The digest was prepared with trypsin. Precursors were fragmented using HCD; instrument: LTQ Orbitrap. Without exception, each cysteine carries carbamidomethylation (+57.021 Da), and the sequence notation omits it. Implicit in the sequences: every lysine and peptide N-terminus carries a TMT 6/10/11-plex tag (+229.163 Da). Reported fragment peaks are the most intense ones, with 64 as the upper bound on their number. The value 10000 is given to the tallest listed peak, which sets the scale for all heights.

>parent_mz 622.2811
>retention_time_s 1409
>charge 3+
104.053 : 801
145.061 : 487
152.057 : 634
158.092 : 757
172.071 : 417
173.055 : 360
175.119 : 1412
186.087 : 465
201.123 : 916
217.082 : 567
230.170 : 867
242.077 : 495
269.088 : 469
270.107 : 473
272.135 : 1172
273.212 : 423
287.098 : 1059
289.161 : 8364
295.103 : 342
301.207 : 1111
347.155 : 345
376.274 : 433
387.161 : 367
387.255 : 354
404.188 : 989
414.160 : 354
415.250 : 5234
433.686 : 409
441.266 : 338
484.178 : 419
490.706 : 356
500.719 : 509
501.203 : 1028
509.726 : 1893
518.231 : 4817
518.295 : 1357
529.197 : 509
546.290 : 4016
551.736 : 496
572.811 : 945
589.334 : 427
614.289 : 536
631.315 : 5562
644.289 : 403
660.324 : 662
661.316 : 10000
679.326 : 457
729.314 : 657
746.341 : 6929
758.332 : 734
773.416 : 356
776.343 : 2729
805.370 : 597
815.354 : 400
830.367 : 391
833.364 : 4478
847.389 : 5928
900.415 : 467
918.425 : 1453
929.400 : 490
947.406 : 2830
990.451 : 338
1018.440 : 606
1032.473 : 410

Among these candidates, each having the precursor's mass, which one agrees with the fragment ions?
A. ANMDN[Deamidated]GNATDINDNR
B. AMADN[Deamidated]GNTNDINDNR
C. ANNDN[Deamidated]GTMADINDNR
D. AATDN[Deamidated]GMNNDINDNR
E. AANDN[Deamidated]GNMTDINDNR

Candidate A. Count the b and y ions that match: 17 for A, 7 for B, 8 for C, 7 for D and 9 for E.

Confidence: very strong, 99%
Fragment annotation: y1 +R 175.119, y2 +N 289.161, y3 +D 404.188, y4 +N 518.231, y5 +I 631.315, y6 +D 746.341, y7 +T 847.389, y8 +A 918.425, y9 +N 1032.473, b1 +A 301.207, b2 +N 415.250, b3 +M 546.290, b4 +D 661.316, b5 +N[Deamidated] 776.343, b6 +G 833.364, b7 +N 947.406, b8 +A 1018.440, y1-NH3 158.092, y2-NH3 272.135, y3-NH3 387.161, y4-NH3 501.203, y5-NH3 614.289, y6-NH3 729.314, y7-NH3 830.367, y8-H2O 900.415, b4-NH3 644.289, b5-H2O 758.332, b6-H2O 815.354, b7-H2O 929.400, a1 273.212, a2 387.255, a3 518.295, a6 805.370, a8 990.451, internal N[Deamidated]G-CO 145.061, internal GN 172.071, internal N[Deamidated]G 173.055, internal NA 186.087, internal TD 217.082, internal N[Deamidated]GN 287.098, imm M 104.053, cleaved tag 230.170